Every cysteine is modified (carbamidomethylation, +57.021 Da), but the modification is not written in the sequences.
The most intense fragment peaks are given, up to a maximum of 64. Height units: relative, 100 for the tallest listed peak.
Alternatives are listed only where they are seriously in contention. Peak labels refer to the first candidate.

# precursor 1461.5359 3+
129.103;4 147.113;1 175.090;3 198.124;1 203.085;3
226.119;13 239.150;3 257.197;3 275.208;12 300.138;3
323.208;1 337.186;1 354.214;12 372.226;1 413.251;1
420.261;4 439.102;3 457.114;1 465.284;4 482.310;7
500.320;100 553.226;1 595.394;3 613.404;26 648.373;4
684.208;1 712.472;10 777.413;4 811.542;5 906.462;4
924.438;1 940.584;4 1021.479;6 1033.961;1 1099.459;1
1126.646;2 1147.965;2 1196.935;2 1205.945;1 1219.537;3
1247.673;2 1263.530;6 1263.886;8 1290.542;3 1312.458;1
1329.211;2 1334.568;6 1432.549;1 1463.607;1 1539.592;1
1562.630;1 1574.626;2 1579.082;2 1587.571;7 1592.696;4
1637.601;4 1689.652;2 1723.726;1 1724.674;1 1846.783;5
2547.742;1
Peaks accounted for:
y1+	147.113
y2+	275.208
y4+	500.320
y5+	613.404
y6+	712.472
y7+	811.542
y8+	940.584
y10+	1126.646
b2+	203.085
b3+	300.138
y1-H2O+	129.103
y2-H2O+	257.197
y4-H2O+	482.310
a2+	175.090
int. PQ-CO	198.124
int. PQ	226.119
int. PPK	323.208
int. PQK	354.214
int. PPPK	420.261
int. PPPKEV	648.373
Sequences that fit:
1) MAPPPKEVEEDS[Phospho]EDEEMS[Phospho]EDEEDDS[Phospho]S[Phospho]GEEVVIPQKK	50%

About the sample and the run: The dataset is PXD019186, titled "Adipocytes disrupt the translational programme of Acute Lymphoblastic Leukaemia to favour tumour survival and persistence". Species sampled: Homo sapiens. Sample details: strain: Nalm-6; material: leukaemia cells isolated from co-culture; health: acute lymphoblastic leukaemia; medium: RPMI 1640 with 10% FBS; extract: phosphopeptides (TiO2 enrichment). Proteolysis was carried out with trypsin. Which instrument? Q Exactive.